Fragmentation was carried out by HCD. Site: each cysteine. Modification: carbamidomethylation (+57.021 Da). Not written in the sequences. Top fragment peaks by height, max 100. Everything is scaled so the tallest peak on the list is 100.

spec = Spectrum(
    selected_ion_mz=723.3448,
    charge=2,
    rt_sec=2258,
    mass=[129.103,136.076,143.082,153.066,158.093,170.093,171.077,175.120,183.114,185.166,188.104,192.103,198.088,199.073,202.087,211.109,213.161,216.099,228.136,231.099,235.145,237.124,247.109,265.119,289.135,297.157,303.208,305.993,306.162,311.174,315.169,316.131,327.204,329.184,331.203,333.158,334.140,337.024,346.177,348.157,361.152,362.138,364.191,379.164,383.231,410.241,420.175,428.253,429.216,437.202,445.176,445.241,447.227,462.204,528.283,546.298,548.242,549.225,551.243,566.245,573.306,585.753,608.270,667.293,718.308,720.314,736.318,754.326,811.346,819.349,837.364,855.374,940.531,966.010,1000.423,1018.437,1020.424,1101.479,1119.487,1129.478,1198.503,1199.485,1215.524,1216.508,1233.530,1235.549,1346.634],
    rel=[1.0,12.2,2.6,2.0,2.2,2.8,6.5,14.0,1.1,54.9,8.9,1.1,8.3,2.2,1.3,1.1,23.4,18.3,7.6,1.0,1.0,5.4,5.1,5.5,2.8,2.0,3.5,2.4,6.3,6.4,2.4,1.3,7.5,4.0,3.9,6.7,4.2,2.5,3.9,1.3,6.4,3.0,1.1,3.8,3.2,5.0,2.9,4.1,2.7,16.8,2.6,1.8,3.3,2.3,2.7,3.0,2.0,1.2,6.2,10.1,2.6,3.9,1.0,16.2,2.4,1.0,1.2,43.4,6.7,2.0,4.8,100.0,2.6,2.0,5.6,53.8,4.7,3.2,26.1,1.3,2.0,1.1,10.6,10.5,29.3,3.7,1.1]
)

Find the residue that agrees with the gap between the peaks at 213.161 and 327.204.
The peaks are 114.043 apart, matching asparagine (N) with residue mass 114.043.

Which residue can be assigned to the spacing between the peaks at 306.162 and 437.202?
The residue mass of methionine (M) is 131.040, which matches the gap of 131.040.

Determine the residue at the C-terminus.
Arginine (R)

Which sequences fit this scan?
{"VLNTYTSTEMMR": "confident"}

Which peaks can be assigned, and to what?
175.120 [y1], 306.162 [y2], 437.202 [y3], 566.245 [y4], 667.293 [y5], 754.326 [y6], 855.374 [y7], 1018.437 [y8], 1119.487 [y9], 1233.530 [y10], 213.161 [b2], 327.204 [b3], 428.253 [b4], 158.093 [y1-NH3], 289.135 [y2-NH3], 420.175 [y3-NH3], 736.318 [y6-H2O], 837.364 [y7-H2O], 1000.423 [y8-H2O], 1101.479 [y9-H2O], 551.243 [y9-H2O^2], 1215.524 [y10-H2O], 1216.508 [y10-NH3], 410.241 [b4-H2O], 573.306 [b5-H2O], 185.166 [a2], 188.104 [int(NT-CO)], 198.088 [int(NT-H2O)], 216.099 [int(NT)], 228.136 [int(LN)], 231.099 [int(TE)], 237.124 [int(TY-CO)], 247.109 [int(TY-H2O)], 265.119 [int(TY)], 311.174 [int(LNT-H2O)], 329.184 [int(LNT)], 361.152 [int(NTY-H2O)], 362.138 [int(TEM)], 379.164 [int(NTY)], 136.076 [imm(Y)]

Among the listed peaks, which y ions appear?
y1, y2, y3, y4, y5, y6, y7, y8, y9 and y10.